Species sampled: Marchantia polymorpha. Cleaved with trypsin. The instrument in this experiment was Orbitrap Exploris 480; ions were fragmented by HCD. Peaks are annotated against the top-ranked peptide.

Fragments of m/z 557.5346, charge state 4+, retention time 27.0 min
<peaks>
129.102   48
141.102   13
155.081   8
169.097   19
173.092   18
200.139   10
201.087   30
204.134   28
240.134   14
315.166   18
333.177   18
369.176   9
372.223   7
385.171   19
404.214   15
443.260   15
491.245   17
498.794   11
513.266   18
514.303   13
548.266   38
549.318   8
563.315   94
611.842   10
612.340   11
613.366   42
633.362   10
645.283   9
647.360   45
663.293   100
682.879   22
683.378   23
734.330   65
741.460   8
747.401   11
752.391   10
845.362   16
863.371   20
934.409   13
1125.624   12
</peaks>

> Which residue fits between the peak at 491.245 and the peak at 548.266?
The peaks are 57.021 apart, matching glycine (G) with residue mass 57.021.

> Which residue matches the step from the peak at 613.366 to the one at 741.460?
Difference 128.094, in line with lysine (K) (residue mass 128.095).

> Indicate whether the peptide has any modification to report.
Yes, the peptide is modified: deamidation on N18.

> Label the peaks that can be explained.
129.102: y1-H2O+
141.102: int PA-CO
155.081: int AT-H2O
169.097: int PA
173.092: int AT
200.139: b2+
201.087: int AE
204.134: y2+
240.134: int PAA
315.166: y3-H2O+
333.177: y3+
369.176: int AEPA
372.223: b4+
385.171: int PSAE
404.214: y4+
443.260: b5+
491.245: y5+
498.794: b11++
548.266: y6+
563.315: b12++
611.842: b13++
612.340: b13++ isotope
613.366: b7+
645.283: y7-H2O+
647.360: b14++
663.293: y7+
682.879: b15++
683.378: b15++ isotope
734.330: y8+
741.460: b8+
747.401: b16++
845.362: y9-H2O+
863.371: y9+
934.409: y10+
1125.624: b12+

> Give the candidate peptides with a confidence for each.
1. KATAAAVKPSAEPAAEAN[+0.9840]GSAEGK (high)

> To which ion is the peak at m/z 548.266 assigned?
The identity of the m/z 548.266 peak is y6+: the last 6 residues (GSAEGK), charge 1+.